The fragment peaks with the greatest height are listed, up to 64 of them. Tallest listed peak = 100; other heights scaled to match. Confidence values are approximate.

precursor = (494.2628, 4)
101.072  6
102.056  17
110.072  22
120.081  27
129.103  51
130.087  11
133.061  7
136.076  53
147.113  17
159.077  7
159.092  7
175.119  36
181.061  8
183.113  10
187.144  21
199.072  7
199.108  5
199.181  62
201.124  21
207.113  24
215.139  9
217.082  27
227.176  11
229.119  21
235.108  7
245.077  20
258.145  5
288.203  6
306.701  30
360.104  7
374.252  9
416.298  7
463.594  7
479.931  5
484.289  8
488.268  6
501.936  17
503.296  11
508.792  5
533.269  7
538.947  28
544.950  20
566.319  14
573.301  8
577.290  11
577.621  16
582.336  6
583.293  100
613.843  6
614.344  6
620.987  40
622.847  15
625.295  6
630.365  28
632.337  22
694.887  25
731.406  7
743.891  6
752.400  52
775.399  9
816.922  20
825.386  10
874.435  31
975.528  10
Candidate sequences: {"LLDEDEKRPFVEEAKR": "99%"}
Chemical formula: C86H140N24O29; Theoretical neutral mass: 1973.0218 Da; Error: +0.1 ppm; Share of listed intensity explained: 59%; Bonds covered: 13 of 15; Neutral mass: 1973.022 Da; Order not fixed by the main ion series: P9-F10, A14-K15
Ion assignments:
101.072  6 (unknown)
102.056  17 (E immonium)
110.072  22 (unknown)
120.081  27 (F immonium)
129.103  51 (unknown)
130.087  11 (unknown)
133.061  7 (unknown)
136.076  53 (unknown)
147.113  17 (unknown)
159.077  7 (unknown)
159.092  7 (unknown)
175.119  36 (y1)
181.061  8 (unknown)
183.113  10 (unknown)
187.144  21 (unknown)
199.072  7 (unknown)
199.108  5 (unknown)
199.181  62 (a2)
201.124  21 (internal-LD-CO)
207.113  24 (unknown)
215.139  9 (unknown)
217.082  27 (internal-DE-CO)
227.176  11 (b2)
229.119  21 (internal-LD)
235.108  7 (unknown)
245.077  20 (internal-DE)
258.145  5 (internal-EK)
288.203  6 (unknown)
306.701  30 (unknown)
360.104  7 (internal-DED)
374.252  9 (y3)
416.298  7 (unknown)
463.594  7 (y11^3)
479.931  5 (unknown)
484.289  8 (unknown)
488.268  6 (y8^2)
501.936  17 (y12^3)
503.296  11 (y4)
508.792  5 (unknown)
533.269  7 (unknown)
538.947  28 (unknown)
544.950  20 (y13^3)
566.319  14 (y9^2)
573.301  8 (unknown)
577.290  11 (unknown)
577.621  16 (unknown)
582.336  6 (unknown)
583.293  100 (y14^3)
613.843  6 (unknown)
614.344  6 (unknown)
620.987  40 (y15^3)
622.847  15 (unknown)
625.295  6 (unknown)
630.365  28 (y10^2)
632.337  22 (y5)
694.887  25 (y11^2)
731.406  7 (y6)
743.891  6 (y12-NH3^2)
752.400  52 (y12^2)
775.399  9 (unknown)
816.922  20 (y13^2)
825.386  10 (unknown)
874.435  31 (y14^2)
975.528  10 (y8)

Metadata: Origin (species): Homo sapiens. Digestion of the proteins employed trypsin. Fragmentation: HCD.